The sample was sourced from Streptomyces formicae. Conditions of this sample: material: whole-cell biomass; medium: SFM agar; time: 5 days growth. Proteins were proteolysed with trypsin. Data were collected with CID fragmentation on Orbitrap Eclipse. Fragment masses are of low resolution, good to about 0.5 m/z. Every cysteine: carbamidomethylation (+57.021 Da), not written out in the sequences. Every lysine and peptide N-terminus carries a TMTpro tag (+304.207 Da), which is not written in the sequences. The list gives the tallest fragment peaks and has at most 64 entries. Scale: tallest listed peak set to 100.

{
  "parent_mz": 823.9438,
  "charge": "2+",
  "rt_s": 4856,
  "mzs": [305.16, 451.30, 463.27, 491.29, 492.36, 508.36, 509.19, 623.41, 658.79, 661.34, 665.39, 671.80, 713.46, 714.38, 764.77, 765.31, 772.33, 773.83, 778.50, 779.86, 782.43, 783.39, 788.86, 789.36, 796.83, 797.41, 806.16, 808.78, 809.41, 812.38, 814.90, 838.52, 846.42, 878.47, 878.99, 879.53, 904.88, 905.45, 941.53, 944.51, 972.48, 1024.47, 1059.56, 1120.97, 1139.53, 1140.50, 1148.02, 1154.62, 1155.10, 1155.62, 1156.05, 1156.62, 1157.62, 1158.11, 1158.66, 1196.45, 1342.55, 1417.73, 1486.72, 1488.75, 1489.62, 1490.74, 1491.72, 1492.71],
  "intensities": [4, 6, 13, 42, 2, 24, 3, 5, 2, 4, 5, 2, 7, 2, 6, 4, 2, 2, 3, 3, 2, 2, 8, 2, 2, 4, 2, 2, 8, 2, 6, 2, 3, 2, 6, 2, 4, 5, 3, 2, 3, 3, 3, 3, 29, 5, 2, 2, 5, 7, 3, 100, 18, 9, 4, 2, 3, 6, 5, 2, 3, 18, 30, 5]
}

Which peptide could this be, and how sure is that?
WPSYWDGK, 0.99

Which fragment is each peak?
451.30 = y1 +K | 508.36 = y2 +G | 623.41 = y3 +D | 809.41 = y4 +W | 972.48 = y5 +Y | 1059.56 = y6 +S | 1156.62 = y7 +P | 491.29 = b1 +W | 838.52 = b4 +PSY | 1024.47 = b5 +W | 1139.53 = b6 +D | 1196.45 = b7 +G | 463.27 = a1 | 814.90 = p-H2O^2 | 492.36 = b1 M+1 | 509.19 = y2 M+1 | 1140.50 = b6 M+1 | 1157.62 = y7 M+1